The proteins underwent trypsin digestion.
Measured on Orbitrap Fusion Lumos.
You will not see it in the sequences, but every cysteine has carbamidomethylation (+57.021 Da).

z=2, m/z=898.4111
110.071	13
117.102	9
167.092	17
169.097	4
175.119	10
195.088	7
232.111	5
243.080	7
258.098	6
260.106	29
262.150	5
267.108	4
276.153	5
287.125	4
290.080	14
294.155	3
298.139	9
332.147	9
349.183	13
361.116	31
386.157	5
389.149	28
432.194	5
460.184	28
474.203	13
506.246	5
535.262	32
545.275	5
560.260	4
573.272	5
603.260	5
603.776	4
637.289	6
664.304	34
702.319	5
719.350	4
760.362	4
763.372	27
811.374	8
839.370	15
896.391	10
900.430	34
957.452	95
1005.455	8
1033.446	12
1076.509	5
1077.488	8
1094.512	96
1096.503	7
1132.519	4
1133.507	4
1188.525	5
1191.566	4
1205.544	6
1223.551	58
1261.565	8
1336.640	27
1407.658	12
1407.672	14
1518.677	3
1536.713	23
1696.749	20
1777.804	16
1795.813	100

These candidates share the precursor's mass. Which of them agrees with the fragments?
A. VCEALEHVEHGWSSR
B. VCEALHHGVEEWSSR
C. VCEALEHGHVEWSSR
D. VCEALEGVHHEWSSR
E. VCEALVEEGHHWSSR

It is C, VCEALEHGHVEWSSR. Matched b and y ions per candidate: 18 for A, 16 for B, 24 for C, 18 for D and 14 for E.

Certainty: 99%
Interpreted peaks:
* 1795.813 = p
* 1094.512 = y9
* 957.452 = y8
* 1223.551 = y10
* 664.304 = y5
* 900.430 = y7
* 535.262 = y4
* 361.116 = internal CEA
* 260.106 = b2
* 460.184 = b4
* 389.149 = b3
* 1336.640 = y11
* 763.372 = y6
* 1536.713 = y13
* 1696.749 = y14
* 167.092 = internal HG-CO
* 839.370 = b7
* 1407.672 = y12
* 290.080 = internal CE
* 110.071 = immonium H
* 474.203 = internal CEAL
* 349.183 = y3
* 1033.446 = b9
* 175.119 = y1
* 896.391 = b8
* 332.147 = internal HGH
* 1005.455 = a9
* 811.374 = a7
* 1077.488 = y9-NH3
* 1261.565 = b11
* 195.088 = internal HG
* 1205.544 = y10-H2O
* 432.194 = a4
* 262.150 = y2
* 1076.509 = y9-H2O
* 702.319 = b6
* 232.111 = a2
* 573.272 = b5
* 545.275 = a5
* 267.108 = internal EH
* 1132.519 = b10
* 294.155 = internal GHV